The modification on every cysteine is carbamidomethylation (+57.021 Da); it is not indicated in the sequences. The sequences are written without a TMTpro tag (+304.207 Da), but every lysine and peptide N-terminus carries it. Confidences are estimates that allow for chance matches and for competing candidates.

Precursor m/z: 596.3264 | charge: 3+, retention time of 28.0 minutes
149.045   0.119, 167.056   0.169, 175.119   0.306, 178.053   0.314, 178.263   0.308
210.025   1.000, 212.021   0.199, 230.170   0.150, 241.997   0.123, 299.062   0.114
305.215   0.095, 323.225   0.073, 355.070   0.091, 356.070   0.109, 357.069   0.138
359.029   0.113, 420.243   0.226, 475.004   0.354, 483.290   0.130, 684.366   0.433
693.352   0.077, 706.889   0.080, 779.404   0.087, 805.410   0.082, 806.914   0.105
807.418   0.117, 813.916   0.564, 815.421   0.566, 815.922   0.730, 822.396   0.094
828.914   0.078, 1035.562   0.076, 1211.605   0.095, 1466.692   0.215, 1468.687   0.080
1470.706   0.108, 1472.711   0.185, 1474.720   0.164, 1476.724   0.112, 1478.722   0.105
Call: DWSETGKAER
Reliability: 0.99
Competing matches: none
Formula: C65[13C]14H125N17[15N]4O25
Calculated mass: 1785.9507 Da
Error: +3.8 ppm
Matched intensity: 17%
Cleavages seen: 5 of 9
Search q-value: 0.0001
Source protein: Carnosine N-methyltransferase (Carnmt1, Q80UY1)
Protein positions: 159-168
Protein's organism: Mus musculus
Neutral mass: 1785.957 Da
Order not shown by the fragments: W2-S3, T5-K7, A8-E9
Marked peaks:
149.045   0.119 = ?, 167.056   0.169 = ?, 175.119   0.306 = y1+, 178.053   0.314 = ?, 178.263   0.308 = ?
210.025   1.000 = ?, 212.021   0.199 = ?, 230.170   0.150 = ?, 241.997   0.123 = ?, 299.062   0.114 = ?
305.215   0.095 = whole tag, 323.225   0.073 = ?, 355.070   0.091 = ?, 356.070   0.109 = ?, 357.069   0.138 = ?
359.029   0.113 = ?, 420.243   0.226 = b1+, 475.004   0.354 = ?, 483.290   0.130 = y6++, 684.366   0.433 = y9++
693.352   0.077 = b3+, 706.889   0.080 = b7++, 779.404   0.087 = ?, 805.410   0.082 = ?, 806.914   0.105 = ?
807.418   0.117 = ?, 813.916   0.564 = ?, 815.421   0.566 = ?, 815.922   0.730 = ?, 822.396   0.094 = b4+
828.914   0.078 = ?, 1035.562   0.076 = ?, 1211.605   0.095 = ?, 1466.692   0.215 = ?, 1468.687   0.080 = ?
1470.706   0.108 = ?, 1472.711   0.185 = ?, 1474.720   0.164 = ?, 1476.724   0.112 = ?, 1478.722   0.105 = ?

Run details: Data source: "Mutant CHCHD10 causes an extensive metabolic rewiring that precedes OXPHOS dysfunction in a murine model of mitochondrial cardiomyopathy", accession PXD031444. The sample was obtained from Mus musculus. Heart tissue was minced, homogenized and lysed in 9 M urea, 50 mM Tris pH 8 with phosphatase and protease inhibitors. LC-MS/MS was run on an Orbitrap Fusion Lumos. Conditions of this sample: material: heart. Proteins were cut into peptides with trypsin. For these measurements the instrument was Orbitrap Fusion Lumos and fragmentation was done by HCD.